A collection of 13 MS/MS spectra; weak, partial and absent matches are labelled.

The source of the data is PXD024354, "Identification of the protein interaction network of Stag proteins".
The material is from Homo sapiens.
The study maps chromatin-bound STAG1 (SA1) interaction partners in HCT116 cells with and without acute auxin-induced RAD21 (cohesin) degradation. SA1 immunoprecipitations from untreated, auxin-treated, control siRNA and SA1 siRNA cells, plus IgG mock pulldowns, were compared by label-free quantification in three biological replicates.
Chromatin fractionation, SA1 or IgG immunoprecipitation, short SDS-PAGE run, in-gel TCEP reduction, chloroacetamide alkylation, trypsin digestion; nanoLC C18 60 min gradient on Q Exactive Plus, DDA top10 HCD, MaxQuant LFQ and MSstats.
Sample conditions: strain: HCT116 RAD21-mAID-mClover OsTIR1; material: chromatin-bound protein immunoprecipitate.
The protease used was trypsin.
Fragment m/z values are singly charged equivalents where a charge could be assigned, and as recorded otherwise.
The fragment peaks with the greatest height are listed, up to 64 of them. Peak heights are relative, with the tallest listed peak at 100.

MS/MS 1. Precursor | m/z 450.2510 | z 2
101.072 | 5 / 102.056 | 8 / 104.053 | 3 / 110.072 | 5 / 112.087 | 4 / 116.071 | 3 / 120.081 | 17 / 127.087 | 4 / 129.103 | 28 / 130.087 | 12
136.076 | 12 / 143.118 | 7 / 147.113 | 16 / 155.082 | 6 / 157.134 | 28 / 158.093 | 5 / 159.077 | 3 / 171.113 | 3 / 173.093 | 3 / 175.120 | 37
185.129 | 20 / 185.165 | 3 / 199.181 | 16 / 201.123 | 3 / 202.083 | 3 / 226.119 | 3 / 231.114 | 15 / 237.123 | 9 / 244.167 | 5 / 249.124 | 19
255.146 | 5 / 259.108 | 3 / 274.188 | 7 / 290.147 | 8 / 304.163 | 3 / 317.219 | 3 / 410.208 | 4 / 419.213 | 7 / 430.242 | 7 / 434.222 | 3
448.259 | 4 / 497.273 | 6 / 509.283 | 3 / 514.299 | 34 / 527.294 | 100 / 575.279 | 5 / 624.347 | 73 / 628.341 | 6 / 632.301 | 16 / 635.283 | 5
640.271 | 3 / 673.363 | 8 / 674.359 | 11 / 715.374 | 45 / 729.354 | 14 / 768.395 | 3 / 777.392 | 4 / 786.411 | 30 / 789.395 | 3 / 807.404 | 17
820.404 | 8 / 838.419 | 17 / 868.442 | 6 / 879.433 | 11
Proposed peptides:
#1 IASNPLER (confidence 99%)
Calculated mass: 898.4872 Da
Error: +0.2 ppm
Bonds covered: 6 of 7
Species: Homo sapiens
Measured neutral mass: 898.487 Da
Order not shown by the fragments: P5-L6
What each peak is:
102.056,imm E
112.087,imm R-NH3
157.134,a2
158.093,y1-NH3
175.120,y1
185.129,b2
244.167,a3
304.163,y2
497.273,y4-NH3
514.299,y4
628.341,y5
715.374,y6
768.395,y7-H2O
786.411,y7

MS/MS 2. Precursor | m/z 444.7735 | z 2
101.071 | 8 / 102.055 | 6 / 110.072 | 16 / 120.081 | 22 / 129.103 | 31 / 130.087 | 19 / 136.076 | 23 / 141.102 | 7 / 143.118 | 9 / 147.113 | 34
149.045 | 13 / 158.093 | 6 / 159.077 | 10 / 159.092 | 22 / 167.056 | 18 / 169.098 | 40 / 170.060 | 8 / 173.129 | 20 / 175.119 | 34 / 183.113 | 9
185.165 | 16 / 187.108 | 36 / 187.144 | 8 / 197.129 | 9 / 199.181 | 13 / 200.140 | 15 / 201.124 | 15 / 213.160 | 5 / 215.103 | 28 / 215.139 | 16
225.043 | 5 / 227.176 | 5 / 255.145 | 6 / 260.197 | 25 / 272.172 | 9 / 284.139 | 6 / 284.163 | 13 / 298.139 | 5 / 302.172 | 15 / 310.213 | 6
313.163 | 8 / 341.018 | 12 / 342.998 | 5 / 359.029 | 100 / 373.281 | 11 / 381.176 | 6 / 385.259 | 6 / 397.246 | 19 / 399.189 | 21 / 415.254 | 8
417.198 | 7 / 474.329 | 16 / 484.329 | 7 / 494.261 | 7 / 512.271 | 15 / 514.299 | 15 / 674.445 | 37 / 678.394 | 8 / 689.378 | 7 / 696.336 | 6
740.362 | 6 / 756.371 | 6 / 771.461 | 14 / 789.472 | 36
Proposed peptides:
#1 VDSLTLLK (confidence 99%)
Calculated mass: 887.5328 Da
Error: -0.4 ppm
Bonds covered: 6 of 7
Species: Homo sapiens
Measured neutral mass: 887.532 Da
Order not shown by the fragments: S3-L4
What each peak is:
129.103,y1-H2O
130.087,y1-NH3
147.113,y1
187.108,a2
215.103,b2
260.197,y2
284.163,internal-SLT-H2O
302.172,internal-SLT
373.281,y3
415.254,internal-SLTL
417.198,internal-DSLT
474.329,y4
674.445,y6
771.461,y7-H2O
789.472,y7

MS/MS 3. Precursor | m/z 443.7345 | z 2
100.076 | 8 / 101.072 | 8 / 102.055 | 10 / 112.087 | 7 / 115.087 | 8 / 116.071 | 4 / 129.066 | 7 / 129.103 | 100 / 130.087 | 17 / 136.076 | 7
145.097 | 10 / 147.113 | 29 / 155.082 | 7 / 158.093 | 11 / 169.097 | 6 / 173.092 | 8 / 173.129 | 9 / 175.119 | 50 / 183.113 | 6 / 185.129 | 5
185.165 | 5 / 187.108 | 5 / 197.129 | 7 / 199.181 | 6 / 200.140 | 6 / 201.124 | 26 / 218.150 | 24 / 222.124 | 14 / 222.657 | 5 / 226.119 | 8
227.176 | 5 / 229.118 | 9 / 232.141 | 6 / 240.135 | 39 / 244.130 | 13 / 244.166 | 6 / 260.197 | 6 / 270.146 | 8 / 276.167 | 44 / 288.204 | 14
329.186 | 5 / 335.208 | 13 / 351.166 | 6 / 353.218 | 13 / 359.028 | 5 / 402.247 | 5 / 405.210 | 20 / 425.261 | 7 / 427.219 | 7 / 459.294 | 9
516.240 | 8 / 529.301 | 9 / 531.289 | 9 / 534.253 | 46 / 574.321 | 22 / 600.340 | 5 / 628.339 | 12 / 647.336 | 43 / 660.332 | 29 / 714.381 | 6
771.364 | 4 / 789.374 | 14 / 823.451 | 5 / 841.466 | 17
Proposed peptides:
#1 (-17.03)-QKIEETR (confidence 99%)
Calculated mass: 885.4556 Da
Error: -1.3 ppm
Bonds covered: 5 of 6
Species: Homo sapiens
Measured neutral mass: 885.454 Da
Order not shown by the fragments: Q1-K2
What each peak is:
101.072,imm Q
102.055,imm E
112.087,imm R-NH3
158.093,y1-NH3
175.119,y1
222.124,b2-H2O
240.135,b2
276.167,y2
335.208,b3-H2O
353.218,b3
405.210,y3
516.240,y4-H2O
534.253,y4
647.336,y5

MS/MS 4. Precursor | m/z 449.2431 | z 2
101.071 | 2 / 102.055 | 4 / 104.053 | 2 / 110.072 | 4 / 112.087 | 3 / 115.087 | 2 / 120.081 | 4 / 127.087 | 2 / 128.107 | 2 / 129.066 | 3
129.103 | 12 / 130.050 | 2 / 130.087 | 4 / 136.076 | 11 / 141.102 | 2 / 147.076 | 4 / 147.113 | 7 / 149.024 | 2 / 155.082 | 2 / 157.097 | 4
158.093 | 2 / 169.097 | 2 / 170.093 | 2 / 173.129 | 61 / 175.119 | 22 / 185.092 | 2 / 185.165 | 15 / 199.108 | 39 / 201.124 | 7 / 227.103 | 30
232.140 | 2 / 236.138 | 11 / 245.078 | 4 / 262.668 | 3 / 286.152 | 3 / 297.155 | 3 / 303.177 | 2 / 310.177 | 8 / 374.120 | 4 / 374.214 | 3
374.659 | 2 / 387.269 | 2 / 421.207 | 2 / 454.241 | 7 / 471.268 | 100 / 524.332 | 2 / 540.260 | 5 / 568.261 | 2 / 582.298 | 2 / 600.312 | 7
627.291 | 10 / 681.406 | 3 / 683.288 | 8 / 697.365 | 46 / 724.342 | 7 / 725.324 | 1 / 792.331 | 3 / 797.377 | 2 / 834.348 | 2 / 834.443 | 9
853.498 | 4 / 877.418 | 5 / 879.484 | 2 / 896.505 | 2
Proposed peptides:
#1 SLPEPAQR (confidence 99%)
Calculated mass: 896.4716 Da
Error: +0.1 ppm
Bonds covered: 6 of 7
Species: Homo sapiens
Measured neutral mass: 896.472 Da
Order not shown by the fragments: S1-L2
What each peak is:
101.071,imm Q
102.055,imm E
112.087,imm R-NH3
141.102,internal-PA-CO
158.093,y1-NH3
169.097,internal-PA
173.129,a2
175.119,y1
199.108,internal-PE-CO
201.124,b2
227.103,internal-PE
236.138,y4^2
286.152,y2-NH3
297.155,internal-PAQ
303.177,y2
374.214,y3
454.241,y4-NH3
471.268,y4
582.298,y5-H2O
600.312,y5
697.365,y6

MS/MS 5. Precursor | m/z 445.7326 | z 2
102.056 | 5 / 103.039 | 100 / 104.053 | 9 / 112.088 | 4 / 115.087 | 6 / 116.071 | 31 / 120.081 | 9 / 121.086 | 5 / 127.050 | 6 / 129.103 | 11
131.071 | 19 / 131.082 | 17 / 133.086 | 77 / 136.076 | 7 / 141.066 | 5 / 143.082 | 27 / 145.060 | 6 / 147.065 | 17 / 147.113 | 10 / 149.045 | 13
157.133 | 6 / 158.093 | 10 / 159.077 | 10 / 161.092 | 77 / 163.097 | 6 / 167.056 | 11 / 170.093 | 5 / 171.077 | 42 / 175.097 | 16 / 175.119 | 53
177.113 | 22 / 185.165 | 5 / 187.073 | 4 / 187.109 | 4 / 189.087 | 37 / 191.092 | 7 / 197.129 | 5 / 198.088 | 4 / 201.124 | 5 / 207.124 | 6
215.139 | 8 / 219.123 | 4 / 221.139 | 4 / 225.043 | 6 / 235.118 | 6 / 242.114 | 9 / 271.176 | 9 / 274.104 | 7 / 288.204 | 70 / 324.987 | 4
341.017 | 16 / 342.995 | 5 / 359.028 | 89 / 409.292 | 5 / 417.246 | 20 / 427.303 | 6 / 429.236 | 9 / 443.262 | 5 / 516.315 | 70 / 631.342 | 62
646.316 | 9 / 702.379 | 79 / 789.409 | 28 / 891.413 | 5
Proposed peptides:
#1 TSADVEIR (confidence 99%)
Calculated mass: 889.4505 Da
Error: +0.2 ppm
Bonds covered: 7 of 7
Species: Homo sapiens
Measured neutral mass: 889.451 Da
Order not shown by the fragments: none
What each peak is:
102.056,imm E
112.088,imm R-NH3
131.082,internal-SA-CO
141.066,internal-SA-H2O
158.093,y1-NH3
159.077,internal-SA
161.092,a2
171.077,b2-H2O
175.119,y1
187.073,internal-AD
189.087,b2
242.114,b3-H2O
271.176,y2-NH3
274.104,internal-SAD
288.204,y2
417.246,y3
516.315,y4
631.342,y5
702.379,y6
789.409,y7

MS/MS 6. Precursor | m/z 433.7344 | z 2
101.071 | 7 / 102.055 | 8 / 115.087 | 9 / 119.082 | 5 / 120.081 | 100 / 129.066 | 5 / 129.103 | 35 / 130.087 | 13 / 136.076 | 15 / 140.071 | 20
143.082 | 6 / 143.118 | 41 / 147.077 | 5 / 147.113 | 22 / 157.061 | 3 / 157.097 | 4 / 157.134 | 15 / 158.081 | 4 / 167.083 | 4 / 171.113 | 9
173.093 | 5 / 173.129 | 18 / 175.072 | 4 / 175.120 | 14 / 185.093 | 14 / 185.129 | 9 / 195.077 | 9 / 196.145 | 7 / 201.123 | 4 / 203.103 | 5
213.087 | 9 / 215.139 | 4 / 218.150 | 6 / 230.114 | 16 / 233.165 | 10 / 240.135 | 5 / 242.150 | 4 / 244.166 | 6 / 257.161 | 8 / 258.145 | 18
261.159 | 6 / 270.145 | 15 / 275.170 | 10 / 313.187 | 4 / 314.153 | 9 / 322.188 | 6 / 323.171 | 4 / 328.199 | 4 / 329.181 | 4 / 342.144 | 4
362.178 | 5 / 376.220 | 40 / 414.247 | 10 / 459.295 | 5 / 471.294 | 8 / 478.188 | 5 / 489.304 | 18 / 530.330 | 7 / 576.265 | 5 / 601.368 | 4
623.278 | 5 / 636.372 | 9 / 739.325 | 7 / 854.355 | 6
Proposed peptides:
#1 ETFLTQK (confidence 99%)
Calculated mass: 865.4545 Da
Error: -0.3 ppm
Bonds covered: 5 of 6
Species: Homo sapiens
Measured neutral mass: 865.454 Da
Order not shown by the fragments: E1-T2
What each peak is:
101.071,imm Q
102.055,a1
120.081,imm F
129.103,y1-H2O
130.087,y1-NH3
147.113,y1
203.103,a2
213.087,b2-H2O
257.161,y2-H2O
258.145,y2-NH3
275.170,y2
376.220,y3
471.294,y4-H2O
489.304,y4
636.372,y5

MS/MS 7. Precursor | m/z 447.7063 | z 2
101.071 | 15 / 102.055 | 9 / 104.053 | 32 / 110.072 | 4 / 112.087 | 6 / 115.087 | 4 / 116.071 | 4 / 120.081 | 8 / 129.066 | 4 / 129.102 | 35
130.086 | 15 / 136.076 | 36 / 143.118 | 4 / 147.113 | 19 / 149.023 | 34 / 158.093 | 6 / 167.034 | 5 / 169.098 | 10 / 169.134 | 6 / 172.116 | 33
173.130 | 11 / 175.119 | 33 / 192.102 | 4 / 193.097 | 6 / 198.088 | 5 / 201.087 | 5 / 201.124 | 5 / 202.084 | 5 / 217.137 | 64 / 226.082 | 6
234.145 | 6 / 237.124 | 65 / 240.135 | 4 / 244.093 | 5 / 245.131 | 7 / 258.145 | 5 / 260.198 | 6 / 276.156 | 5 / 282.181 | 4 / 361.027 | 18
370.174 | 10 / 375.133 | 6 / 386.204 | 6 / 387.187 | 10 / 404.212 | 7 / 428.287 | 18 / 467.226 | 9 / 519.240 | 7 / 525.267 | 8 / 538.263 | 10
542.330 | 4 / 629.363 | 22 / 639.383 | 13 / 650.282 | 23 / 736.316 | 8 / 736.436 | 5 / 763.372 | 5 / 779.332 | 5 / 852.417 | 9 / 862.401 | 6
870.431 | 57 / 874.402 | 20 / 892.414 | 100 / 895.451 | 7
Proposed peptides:
#1 MIMDQEK (confidence 99%)
Calculated mass: 893.3987 Da
Error: -0.7 ppm
Bonds covered: 6 of 6
Species: Homo sapiens
Measured neutral mass: 893.398 Da
Order not shown by the fragments: none
What each peak is:
101.071,imm Q
102.055,imm E
104.053,imm M
129.102,y1-H2O
130.086,y1-NH3
147.113,y1
217.137,a2
245.131,b2
258.145,y2-H2O
276.156,y2
375.133,internal-MDQ
386.204,y3-H2O
387.187,y3-NH3
404.212,y3
519.240,y4
650.282,y5
763.372,y6

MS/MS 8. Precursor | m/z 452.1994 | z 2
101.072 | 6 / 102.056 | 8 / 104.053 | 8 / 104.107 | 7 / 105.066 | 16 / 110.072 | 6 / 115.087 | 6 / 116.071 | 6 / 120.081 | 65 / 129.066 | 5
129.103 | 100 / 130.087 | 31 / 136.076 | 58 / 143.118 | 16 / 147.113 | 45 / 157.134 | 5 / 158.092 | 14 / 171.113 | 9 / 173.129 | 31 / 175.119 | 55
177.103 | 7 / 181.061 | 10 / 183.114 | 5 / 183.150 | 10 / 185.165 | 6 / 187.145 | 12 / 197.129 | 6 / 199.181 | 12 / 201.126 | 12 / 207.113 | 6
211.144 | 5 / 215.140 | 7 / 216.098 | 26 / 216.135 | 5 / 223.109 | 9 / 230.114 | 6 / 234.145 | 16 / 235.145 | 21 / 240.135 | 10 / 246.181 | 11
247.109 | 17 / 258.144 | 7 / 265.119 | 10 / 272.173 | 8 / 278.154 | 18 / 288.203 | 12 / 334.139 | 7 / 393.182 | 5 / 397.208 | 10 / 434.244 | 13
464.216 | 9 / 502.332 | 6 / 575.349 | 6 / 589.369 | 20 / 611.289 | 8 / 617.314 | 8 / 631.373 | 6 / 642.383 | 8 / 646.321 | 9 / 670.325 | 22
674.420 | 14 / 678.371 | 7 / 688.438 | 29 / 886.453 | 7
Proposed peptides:
#1 EYFADMK (confidence 99%)
Calculated mass: 902.3844 Da
Error: -0.2 ppm
Bonds covered: 5 of 6
Species: Homo sapiens
Measured neutral mass: 902.384 Da
Order not shown by the fragments: E1-Y2
What each peak is:
102.056,a1
104.053,imm M
120.081,imm F
129.103,y1-H2O
130.087,y1-NH3
136.076,imm Y
147.113,y1
265.119,a2
278.154,y2
334.139,internal-FAD
393.182,y3
464.216,y4
611.289,y5

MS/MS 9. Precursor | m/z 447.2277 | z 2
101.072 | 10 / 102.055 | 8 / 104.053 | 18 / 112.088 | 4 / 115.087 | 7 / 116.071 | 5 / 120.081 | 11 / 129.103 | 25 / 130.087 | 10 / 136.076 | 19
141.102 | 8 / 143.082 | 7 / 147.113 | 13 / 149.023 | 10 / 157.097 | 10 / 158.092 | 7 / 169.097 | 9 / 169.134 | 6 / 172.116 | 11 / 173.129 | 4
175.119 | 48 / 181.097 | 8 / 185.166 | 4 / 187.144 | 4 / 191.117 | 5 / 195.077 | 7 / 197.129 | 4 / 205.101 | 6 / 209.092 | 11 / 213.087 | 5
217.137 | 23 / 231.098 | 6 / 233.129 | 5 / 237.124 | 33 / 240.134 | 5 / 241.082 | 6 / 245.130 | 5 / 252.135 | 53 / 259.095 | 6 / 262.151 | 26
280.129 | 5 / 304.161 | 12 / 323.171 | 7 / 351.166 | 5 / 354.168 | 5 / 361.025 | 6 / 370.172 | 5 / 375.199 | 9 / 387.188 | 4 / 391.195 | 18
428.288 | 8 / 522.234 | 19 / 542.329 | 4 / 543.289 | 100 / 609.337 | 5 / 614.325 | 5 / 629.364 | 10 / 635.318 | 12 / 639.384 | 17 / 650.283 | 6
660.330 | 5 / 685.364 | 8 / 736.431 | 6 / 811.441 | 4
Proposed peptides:
#1 (-17.03)-QPAAPAAER (confidence 99%)
Calculated mass: 892.4403 Da
Error: +0.6 ppm
Bonds covered: 6 of 8
Species: Homo sapiens
Measured neutral mass: 892.441 Da
Order not shown by the fragments: Q1-P2, P5-A6
What each peak is:
101.072,imm Q
102.055,imm E
112.088,imm R-NH3
158.092,y1-NH3
175.119,y1
181.097,a2
209.092,b2
240.134,internal-PAA
252.135,a3
280.129,b3
304.161,y2
323.171,a4
351.166,b4
375.199,y3
543.289,y5
614.325,y6
685.364,y7

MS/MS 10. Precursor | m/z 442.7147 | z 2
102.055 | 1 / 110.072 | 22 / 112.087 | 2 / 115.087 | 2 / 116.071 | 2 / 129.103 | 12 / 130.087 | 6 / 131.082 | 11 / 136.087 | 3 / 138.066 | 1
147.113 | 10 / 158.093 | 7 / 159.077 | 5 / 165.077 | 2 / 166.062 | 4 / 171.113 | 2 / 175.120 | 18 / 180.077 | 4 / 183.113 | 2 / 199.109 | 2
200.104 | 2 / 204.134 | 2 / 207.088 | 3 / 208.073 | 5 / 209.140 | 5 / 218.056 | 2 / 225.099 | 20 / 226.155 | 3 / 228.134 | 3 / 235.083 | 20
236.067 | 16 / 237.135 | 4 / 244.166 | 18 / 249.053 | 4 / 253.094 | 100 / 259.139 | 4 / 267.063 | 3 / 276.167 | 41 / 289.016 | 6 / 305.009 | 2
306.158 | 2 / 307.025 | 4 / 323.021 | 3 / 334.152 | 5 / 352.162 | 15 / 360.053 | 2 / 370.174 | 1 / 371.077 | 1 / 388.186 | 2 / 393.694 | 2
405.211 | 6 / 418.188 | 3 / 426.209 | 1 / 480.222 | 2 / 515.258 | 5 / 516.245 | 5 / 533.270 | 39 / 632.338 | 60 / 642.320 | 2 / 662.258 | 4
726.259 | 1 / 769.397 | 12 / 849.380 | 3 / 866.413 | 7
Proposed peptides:
#1 DHVQETR (confidence 99%)
Calculated mass: 883.4148 Da
Error: +0.1 ppm
Bonds covered: 6 of 6
Species: Homo sapiens
Measured neutral mass: 883.415 Da
Order not shown by the fragments: none
What each peak is:
102.055,imm E
110.072,imm H
112.087,imm R-NH3
158.093,y1-NH3
175.120,y1
209.140,internal-HV-CO
225.099,a2
228.134,internal-VQ
235.083,b2-H2O
237.135,internal-HV
253.094,b2
259.139,y2-NH3
276.167,y2
334.152,b3-H2O
352.162,b3
388.186,y3-NH3
405.211,y3
480.222,b4
515.258,y4-H2O
516.245,y4-NH3
533.270,y4
632.338,y5
769.397,y6

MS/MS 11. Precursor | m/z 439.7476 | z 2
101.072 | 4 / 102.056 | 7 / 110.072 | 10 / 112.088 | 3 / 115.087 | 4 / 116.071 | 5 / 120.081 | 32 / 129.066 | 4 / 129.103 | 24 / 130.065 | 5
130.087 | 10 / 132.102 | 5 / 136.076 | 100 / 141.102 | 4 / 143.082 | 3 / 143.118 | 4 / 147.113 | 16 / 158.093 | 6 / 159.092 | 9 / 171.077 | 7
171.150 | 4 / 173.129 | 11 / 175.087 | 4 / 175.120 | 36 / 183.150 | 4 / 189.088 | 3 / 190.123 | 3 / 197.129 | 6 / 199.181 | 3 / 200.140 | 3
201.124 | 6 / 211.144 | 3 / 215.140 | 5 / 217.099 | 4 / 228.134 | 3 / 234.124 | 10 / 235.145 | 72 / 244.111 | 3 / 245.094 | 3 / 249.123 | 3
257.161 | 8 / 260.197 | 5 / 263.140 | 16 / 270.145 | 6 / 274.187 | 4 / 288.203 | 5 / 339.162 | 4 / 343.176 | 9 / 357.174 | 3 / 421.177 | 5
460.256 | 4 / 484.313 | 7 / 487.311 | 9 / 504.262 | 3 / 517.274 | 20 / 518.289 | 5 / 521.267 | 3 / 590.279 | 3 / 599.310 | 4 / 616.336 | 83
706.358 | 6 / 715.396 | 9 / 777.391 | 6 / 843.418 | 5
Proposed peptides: unidentified
Measured neutral mass: 877.481 Da

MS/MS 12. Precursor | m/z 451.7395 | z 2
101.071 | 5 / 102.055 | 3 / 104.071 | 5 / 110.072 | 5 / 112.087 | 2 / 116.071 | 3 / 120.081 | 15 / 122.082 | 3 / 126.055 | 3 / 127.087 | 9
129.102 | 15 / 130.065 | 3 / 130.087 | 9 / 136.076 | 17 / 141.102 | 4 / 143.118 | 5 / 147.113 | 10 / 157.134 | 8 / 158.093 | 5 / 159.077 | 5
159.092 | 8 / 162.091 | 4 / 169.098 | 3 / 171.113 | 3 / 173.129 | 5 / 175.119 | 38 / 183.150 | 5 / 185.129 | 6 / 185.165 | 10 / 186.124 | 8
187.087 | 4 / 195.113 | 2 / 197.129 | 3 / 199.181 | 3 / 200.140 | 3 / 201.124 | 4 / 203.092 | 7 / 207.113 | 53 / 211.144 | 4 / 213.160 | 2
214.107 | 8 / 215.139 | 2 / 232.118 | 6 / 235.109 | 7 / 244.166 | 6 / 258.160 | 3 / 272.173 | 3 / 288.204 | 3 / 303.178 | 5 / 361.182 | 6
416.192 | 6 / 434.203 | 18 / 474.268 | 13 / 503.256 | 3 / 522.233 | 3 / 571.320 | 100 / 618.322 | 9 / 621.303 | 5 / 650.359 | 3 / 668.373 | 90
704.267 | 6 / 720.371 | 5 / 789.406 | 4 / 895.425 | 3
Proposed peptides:
#1 SFPPLADR (confidence 85%)
Calculated mass: 901.4658 Da
Error: -1.5 ppm
Bonds covered: 5 of 7
Species: Homo sapiens
Measured neutral mass: 901.464 Da
Order not shown by the fragments: S1-F2, A6-D7
What each peak is:
112.087,imm R-NH3
120.081,imm F
157.134,internal-LA-CO
158.093,y1-NH3
175.119,y1
183.150,internal-PL-CO
185.129,internal-LA
195.113,internal-PP
207.113,a2
211.144,internal-PL
235.109,b2
361.182,y3
474.268,y4
571.320,y5
650.359,y6-H2O
668.373,y6

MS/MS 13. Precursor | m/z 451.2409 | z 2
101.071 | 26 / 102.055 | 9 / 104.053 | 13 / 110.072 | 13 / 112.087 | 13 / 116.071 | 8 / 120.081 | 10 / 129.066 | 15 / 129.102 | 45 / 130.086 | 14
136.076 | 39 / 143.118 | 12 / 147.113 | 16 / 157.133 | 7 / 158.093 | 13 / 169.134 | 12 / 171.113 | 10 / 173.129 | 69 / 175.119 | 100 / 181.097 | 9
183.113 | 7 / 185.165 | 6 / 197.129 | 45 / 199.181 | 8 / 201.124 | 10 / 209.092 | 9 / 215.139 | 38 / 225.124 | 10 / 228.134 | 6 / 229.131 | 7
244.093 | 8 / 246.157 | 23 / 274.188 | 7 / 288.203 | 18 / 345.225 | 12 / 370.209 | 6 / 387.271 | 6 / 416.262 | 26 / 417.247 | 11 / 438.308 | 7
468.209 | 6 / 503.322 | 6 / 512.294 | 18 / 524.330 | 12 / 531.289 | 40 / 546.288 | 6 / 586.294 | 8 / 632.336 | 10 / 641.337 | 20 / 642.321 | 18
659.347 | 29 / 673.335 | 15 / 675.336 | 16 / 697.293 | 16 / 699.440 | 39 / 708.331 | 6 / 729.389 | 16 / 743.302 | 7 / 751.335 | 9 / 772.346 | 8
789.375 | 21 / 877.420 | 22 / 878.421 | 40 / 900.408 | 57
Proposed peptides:
#1 EIQDAVAR (confidence 98%)
Calculated mass: 900.4665 Da
Error: +0.8 ppm
Bonds covered: 6 of 7
Species: Homo sapiens
Measured neutral mass: 900.467 Da
Order not shown by the fragments: E1-I2
What each peak is:
101.071,imm Q
102.055,a1
112.087,imm R-NH3
158.093,y1-NH3
175.119,y1
215.139,a2
225.124,b2-H2O
229.131,y2-NH3
246.157,y2
345.225,y3
416.262,y4
468.209,b4-H2O
531.289,y5
641.337,y6-H2O
642.321,y6-NH3
659.347,y6